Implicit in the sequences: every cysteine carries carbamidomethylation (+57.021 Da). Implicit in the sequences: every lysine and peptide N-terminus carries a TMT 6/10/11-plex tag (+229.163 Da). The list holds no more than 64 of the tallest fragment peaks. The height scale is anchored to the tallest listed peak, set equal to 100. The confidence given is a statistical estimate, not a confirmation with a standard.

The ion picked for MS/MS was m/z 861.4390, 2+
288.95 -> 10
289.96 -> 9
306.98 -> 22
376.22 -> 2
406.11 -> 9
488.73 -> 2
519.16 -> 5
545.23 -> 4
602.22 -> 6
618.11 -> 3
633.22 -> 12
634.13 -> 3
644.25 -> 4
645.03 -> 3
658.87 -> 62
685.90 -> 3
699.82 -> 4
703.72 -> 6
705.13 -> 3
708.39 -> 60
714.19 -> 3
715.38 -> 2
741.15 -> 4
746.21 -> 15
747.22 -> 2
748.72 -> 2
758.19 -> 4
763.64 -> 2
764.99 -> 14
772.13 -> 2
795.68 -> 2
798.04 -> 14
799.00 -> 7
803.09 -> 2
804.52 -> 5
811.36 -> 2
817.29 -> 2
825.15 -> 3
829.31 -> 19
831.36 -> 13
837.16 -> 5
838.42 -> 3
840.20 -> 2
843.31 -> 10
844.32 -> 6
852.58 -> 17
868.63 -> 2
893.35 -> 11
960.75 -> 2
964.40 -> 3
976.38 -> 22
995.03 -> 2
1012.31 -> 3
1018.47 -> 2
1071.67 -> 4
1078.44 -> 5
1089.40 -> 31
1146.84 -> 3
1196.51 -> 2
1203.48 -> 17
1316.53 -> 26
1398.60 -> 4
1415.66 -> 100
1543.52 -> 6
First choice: GDLENAFLNLVQC
How sure: 99%
Alternatives: -
Mods: only the fixed ones
Molecular formula: C72[13C]4H121N18[15N]O24S
Calculated mass: 1720.8657 Da
Share of listed intensity explained: 54%
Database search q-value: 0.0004
Protein match: Annexin A2 (Anxa2, P07356)
Protein positions: 250-262
Residues whose order the peaks leave open: G1-E4, Q12-C13
Fragment assignments: 288.95 -> y2-H2O; 306.98 -> y2; 406.11 -> y3; 519.16 -> y4; 633.22 -> y5; 634.13 -> y5 13C; 644.25 -> b4; 741.15 -> b5-NH3; 746.21 -> y6; 747.22 -> y6 13C; 758.19 -> b5; 811.36 -> b6-H2O; 829.31 -> b6; 852.58 -> precursor-H2O++; 893.35 -> y7; 964.40 -> y8; 976.38 -> b7; 1078.44 -> y9; 1089.40 -> b8; 1203.48 -> b9; 1316.53 -> b10; 1398.60 -> b11-NH3; 1415.66 -> b11

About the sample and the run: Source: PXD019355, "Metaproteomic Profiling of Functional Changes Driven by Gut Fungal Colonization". Derived from Mus musculus. Sample details: material: jejunal tissue. Digested with trypsin. Acquired on Orbitrap Fusion Lumos with CID. Low-resolution MS/MS; allow 0.5 m/z on fragment masses.